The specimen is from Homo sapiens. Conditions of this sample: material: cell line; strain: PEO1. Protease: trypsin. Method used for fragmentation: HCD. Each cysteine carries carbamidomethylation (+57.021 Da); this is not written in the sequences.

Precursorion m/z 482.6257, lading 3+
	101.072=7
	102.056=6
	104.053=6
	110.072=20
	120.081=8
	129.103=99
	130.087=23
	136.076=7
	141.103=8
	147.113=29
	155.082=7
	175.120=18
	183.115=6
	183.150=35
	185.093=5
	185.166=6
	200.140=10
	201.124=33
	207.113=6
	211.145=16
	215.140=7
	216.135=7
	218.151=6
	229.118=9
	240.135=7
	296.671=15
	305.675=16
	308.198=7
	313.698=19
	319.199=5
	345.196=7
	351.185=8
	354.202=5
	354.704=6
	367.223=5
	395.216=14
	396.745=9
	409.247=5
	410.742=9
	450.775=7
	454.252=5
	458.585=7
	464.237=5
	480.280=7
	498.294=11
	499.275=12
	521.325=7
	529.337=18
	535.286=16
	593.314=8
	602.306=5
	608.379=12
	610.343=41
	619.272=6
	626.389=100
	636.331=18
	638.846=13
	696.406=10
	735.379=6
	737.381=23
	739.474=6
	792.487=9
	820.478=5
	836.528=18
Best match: RTHSKPLPPLTAK, 0.99
Modifications: none
Molecular formula: C65H112N20O17
Calculated mass: 1444.8514 Da
Mass error: +2.7 ppm
Share of listed intensity explained: 69%
Protein: Inner nuclear membrane protein Man1 (LEMD3, Q9Y2U8)
Species: Homo sapiens
Order not shown by the fragments: R1-H3, S4-K5, P9-L10
Peak labels: {"y1": 147.11, "y2": 218.15, "y3": 319.20, "y5": 529.34, "y6": 626.39, "y6++": 313.70, "y7": 739.47, "y8": 836.53, "b3": 395.22, "b5": 610.34, "b5++": 305.68, "b6++": 354.20, "b7": 820.48, "b7++": 410.74, "y1-H2O": 129.10, "y1-NH3": 130.09, "y2-H2O": 200.14, "y2-NH3": 201.12, "y6-H2O": 608.38, "b4-H2O": 464.24, "b5-NH3": 593.31, "b5-H2O++": 296.67, "b6-H2O++": 345.20, "a3": 367.22, "a7": 792.49, "internal-PL-CO": 183.15, "internal-PL": 211.15, "internal-LT": 215.14, "internal-SK": 216.14, "internal-PLP": 308.20, "internal-PPLT": 409.25, "internal-PPLTA": 480.28, "imm(H)": 110.07}